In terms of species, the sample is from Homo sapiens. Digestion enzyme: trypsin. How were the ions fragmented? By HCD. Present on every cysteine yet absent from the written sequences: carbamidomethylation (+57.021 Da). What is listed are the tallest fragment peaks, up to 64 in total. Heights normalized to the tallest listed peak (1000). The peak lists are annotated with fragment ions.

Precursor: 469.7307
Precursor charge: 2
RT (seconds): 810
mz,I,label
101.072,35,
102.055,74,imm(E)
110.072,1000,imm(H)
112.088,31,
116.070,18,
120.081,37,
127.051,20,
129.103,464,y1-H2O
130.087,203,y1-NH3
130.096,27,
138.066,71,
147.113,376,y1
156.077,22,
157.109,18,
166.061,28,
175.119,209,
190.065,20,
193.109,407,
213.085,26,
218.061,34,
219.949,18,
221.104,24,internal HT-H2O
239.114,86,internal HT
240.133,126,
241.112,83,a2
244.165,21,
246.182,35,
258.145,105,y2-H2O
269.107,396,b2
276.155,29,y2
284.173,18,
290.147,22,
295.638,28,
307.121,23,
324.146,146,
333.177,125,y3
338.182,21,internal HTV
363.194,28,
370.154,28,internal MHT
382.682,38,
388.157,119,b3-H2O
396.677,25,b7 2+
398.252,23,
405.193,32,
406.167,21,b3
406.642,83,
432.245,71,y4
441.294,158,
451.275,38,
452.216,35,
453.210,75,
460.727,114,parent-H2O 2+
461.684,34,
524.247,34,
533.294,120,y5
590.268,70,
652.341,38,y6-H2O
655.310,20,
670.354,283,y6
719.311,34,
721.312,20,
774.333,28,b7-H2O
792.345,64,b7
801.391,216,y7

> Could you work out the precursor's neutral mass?
937.447 Da [(m/z − 1.00728) × 2].

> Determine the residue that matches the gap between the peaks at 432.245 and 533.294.
Measured gap 101.049 versus residue mass 101.048: a match to threonine (T).

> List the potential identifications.
1. HMHTVGEK | 0.99

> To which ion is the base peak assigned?
Peak at m/z 110.072, assigned imm(H): the immonium ion of histidine.

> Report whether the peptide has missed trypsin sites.
Zero.